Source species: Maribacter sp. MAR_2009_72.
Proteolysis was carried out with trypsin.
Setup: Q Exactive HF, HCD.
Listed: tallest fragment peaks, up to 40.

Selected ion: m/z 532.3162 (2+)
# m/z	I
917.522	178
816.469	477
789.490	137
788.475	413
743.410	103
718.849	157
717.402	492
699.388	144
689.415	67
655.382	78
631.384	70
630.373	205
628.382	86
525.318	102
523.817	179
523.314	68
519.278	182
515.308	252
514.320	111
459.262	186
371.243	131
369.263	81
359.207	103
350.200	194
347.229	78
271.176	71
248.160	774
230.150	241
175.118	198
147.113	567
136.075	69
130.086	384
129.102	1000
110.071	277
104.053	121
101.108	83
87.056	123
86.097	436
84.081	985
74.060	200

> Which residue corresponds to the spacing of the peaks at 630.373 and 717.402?
Taking the difference yields 87.029, in agreement with serine (S), residue mass 87.032.

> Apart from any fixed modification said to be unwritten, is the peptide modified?
Negative.

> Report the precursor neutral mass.
First m/z − 1.00728, then × 2: 1062.618 Da.

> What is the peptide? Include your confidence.
1. RIVFNSVTK	near certain

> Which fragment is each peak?
y1-H2O: 129.102
Imm-K-NH3: 84.081
y2: 248.160
y1: 147.113
b6: 717.402
b7: 816.469
Imm-L/I: 86.097
a7: 788.475
y1-NH3: 130.086
y2-H2O: 230.150
b5: 630.373
Imm-T: 74.060
b6-H2O(2+): 350.200
b8(2+): 459.262
b8: 917.522
b6-H2O: 699.388
Imm-N: 87.056
b6(2+): 359.207
Imm-K: 101.108
b3: 369.263
y3: 347.229
prec-H2O(2+): 523.314